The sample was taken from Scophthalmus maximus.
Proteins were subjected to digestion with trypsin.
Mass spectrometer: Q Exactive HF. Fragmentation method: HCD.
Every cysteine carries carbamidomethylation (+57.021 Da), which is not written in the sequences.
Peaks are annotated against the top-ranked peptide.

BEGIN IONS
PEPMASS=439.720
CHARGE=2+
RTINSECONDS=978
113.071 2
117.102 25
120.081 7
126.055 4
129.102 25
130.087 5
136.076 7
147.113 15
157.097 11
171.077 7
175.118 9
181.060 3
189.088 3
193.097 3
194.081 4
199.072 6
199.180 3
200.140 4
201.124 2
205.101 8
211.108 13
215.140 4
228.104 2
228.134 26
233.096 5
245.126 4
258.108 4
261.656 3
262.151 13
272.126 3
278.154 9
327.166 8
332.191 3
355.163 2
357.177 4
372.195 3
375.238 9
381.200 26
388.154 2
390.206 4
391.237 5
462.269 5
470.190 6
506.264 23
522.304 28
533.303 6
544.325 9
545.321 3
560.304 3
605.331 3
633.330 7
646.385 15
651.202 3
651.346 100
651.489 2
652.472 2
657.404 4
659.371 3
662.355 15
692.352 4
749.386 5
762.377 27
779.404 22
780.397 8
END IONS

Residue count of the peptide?
8 amino acid residues.

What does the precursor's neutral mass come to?
It is 877.425 Da, since (m/z − 1.00728) × 2 gives that value.

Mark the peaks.
- 147.11: y1 +K
- 278.15: y2 +M
- 391.24: y3 +L
- 506.26: y4 +D
- 605.33: y5 +V
- 662.36: y6 +G
- 749.39: y7 +S
- 129.10: y1-H2O
- 130.09: y1-NH3
- 199.07: b2-H2O
- 355.16: b4-H2O
- 470.19: b5-H2O
- 189.09: a2

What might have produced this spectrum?
ESGVDLMK
Assignment confidence: 99%

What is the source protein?
Stress-70 protein, mitochondrial (hspa9, A0A8D3DJR9), residues 293 to 300; the same sequence is also encoded elsewhere (other genes: 1).